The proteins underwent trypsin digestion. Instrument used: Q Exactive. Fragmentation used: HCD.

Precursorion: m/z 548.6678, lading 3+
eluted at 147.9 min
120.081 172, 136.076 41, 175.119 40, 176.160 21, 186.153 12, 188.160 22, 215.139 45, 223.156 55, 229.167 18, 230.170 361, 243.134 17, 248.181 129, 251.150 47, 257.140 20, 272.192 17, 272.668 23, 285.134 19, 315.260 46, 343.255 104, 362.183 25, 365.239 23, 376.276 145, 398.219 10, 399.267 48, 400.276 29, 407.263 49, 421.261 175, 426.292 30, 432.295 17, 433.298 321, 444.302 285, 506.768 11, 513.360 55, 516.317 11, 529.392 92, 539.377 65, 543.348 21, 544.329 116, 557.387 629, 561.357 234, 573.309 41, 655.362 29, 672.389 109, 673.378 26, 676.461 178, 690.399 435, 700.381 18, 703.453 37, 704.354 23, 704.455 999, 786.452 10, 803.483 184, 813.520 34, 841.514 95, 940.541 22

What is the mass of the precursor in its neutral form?
1642.982 Da, where the mass equals 3 times (m/z − 1.00728).

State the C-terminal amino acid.
Lysine (K)

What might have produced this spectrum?
(tmt)-LTLFHIEQGK(tmt) [99%]

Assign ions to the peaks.
120.08 is imm(F); 215.14 is int TL; 223.16 is int HI-CO; 230.17 is tag ion; 243.13 is int IE; 251.15 is int HI; 257.14 is int FH-CO; 272.67 is y3-NH3²⁺; 285.13 is int FH; 315.26 is a1; 343.26 is b1; 376.28 is y1; 398.22 is int LFH; 421.26 is b5²⁺; 426.29 is b2-H2O; 433.30 is y2; 444.30 is b2; 529.39 is a3; 539.38 is b3-H2O; 543.35 is y3-H2O; 544.33 is y3-NH3; 557.39 is b3; 561.36 is y3; 672.39 is y4-H2O; 673.38 is y4-NH3; 676.46 is a4; 690.40 is y4; 704.46 is b4; 786.45 is y5-NH3; 803.48 is y5; 813.52 is a5; 841.51 is b5; 940.54 is y6

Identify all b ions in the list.
b1, b2, b3, b4 and b5.